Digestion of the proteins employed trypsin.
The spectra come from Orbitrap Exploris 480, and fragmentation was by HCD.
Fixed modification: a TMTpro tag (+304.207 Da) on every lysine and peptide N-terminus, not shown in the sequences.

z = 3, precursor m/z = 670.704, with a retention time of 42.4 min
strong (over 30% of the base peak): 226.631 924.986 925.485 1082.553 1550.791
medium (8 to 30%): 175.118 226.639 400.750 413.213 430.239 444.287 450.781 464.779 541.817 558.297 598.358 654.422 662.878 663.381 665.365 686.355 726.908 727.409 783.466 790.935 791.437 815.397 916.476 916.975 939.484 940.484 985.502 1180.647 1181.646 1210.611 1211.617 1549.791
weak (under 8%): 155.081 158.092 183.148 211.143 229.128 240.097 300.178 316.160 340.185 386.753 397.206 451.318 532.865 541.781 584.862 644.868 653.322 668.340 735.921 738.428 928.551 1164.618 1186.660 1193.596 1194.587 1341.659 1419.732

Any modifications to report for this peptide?
Nope.

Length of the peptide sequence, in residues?
Peptide length = 15 residues.

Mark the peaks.
175.118: y1; 430.239: y4; 558.297: y5; 686.355: y6; 815.397: y7; 985.502: y9; 1082.553: y10; 541.781: y10++; 1210.611: y11; 1549.791: y14; 400.750: b4++; 928.551: b5; 464.779: b5++; 541.817: b7++; 598.358: b8++; 662.878: b9++; 726.908: b10++; 790.935: b11++; 158.092: y1-NH3; 229.128: y2-NH3; 316.160: y3-NH3; 413.213: y4-NH3; 668.340: y6-H2O; 1193.596: y11-NH3; 654.422: b3-NH3; 783.466: b4-NH3; 340.185: PLE internal; 397.206: PGLE internal; 653.322: PGLEQQ internal; 663.381: b9++ isotope; 727.409: b10++ isotope; 791.437: b11++ isotope; 1194.587: y11-NH3 isotope; 1211.617: y11 isotope

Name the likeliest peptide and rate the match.
RPLEQPGLEQQPSAR
Reliability: 0.99